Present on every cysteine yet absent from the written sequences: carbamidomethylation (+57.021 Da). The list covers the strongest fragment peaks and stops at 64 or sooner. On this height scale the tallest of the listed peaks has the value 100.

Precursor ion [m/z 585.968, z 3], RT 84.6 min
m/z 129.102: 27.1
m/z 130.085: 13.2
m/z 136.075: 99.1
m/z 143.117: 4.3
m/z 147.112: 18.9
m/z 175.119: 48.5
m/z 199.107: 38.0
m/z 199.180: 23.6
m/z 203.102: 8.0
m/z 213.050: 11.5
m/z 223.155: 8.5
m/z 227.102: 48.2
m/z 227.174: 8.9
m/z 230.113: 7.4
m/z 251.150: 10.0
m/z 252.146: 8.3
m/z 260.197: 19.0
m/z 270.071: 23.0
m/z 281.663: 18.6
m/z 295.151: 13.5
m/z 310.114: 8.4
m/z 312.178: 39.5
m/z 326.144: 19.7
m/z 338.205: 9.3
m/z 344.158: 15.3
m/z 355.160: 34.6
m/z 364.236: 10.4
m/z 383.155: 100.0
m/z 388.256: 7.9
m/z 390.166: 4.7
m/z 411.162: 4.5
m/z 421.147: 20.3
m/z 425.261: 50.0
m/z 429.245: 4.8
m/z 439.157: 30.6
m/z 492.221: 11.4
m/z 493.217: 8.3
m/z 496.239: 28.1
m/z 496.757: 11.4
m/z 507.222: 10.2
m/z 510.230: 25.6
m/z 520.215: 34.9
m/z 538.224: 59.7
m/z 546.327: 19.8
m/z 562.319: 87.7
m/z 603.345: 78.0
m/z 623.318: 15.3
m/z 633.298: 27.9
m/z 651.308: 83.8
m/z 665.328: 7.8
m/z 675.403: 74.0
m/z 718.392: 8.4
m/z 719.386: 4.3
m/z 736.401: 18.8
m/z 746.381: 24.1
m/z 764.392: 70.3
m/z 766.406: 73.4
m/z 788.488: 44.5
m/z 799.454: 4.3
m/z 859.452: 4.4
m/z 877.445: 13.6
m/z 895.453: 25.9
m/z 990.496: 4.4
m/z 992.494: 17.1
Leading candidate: EGDHVLLPEYGGTQIK [99%]
Mods: none
Molecular formula: C78H122N20O26
Calculated mass: 1754.8839 Da
Explained intensity: 59%
Neutral mass: 1754.882 Da
Order not fixed by the main ion series: E1-H4, G12-T13
Annotated peaks: 147.112 is y1; 260.197 is y2; 388.256 is y3; 546.327 is y5; 603.345 is y6; 766.406 is y7; 895.453 is y8; 992.494 is y9; 496.757 is y9(2+); 439.157 is b4; 538.224 is b5; 651.308 is b6; 764.392 is b7; 990.496 is b9; 129.102 is y1-18; 130.085 is y1-17; 877.445 is y8-18; 719.386 is y13-17(2+); 421.147 is b4-18; 520.215 is b5-18; 633.298 is b6-18; 746.381 is b7-18; 411.162 is a4; 510.230 is a5; 623.318 is a6; 736.401 is a7; 199.107 is PE-28 internal; 199.180 is LL-28 internal; 227.102 is PE internal; 227.174 is LL internal; 230.113 is TQ internal; 310.114 is GDH internal; 344.158 is GGTQ internal; 390.166 is PEY internal; 136.075 is imm(Y)

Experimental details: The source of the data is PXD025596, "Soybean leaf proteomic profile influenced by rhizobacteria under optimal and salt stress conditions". Biological source: Glycine max. The sample: material: leaf; setting: growth chamber, vermiculite; time: 28 days after planting. Proteolytic enzyme: trypsin. MS/MS acquired on Q Exactive HF.